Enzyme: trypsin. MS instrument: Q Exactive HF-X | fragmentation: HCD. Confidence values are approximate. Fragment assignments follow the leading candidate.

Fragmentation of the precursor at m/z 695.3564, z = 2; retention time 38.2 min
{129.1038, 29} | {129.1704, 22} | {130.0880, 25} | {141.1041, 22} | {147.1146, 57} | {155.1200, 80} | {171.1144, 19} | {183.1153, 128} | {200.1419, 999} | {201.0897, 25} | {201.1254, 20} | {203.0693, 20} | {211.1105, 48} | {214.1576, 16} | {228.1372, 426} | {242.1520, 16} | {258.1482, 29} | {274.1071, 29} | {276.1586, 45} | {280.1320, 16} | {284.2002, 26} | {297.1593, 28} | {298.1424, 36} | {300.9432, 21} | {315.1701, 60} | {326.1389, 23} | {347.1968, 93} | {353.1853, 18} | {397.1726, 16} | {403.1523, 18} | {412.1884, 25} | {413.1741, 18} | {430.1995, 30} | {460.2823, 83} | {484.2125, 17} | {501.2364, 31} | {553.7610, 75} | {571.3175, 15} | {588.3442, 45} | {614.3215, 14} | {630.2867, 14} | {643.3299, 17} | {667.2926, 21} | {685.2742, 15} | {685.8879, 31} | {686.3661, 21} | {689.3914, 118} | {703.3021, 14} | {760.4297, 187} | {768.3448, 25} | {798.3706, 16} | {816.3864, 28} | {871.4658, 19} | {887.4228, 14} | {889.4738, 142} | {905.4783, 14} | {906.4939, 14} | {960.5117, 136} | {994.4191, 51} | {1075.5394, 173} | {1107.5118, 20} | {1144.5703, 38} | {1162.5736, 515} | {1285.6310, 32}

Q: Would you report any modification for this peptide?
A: No, none to report.

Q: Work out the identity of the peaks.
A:
147.1146  y1 +K
276.1586  y2 +E
347.1968  y3 +A
460.2823  y4 +L
588.3442  y5 +Q
689.3914  y6 +T
760.4297  y7 +A
889.4738  y8 +E
960.5117  y9 +A
1075.5394  y10 +D
1162.5736  y11 +S
228.1372  b2 +NL
315.1701  b3 +S
430.1995  b4 +D
501.2364  b5 +A
630.2867  b6 +E
129.1038  y1-18
130.0880  y1-17
258.1482  y2-18
571.3175  y5-17
871.4658  y8-18
1144.5703  y11-18
211.1105  b2-17
297.1593  b3-18
298.1424  b3-17
412.1884  b4-18
413.1741  b4-17
484.2125  b5-17
200.1419  a2
183.1153  internal LS-18
201.0897  internal AE
201.1254  internal LS
203.0693  internal SD
214.1576  internal QL-28
242.1520  internal QL
274.1071  internal SDA
403.1523  internal SDAE

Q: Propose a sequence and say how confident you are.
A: NLSDAEATQLAEK
Match probability: 99%

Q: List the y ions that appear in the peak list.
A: y1, y2, y3, y4, y5, y6, y7, y8, y9, y10 and y11.

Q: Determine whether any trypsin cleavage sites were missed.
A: No missed sites.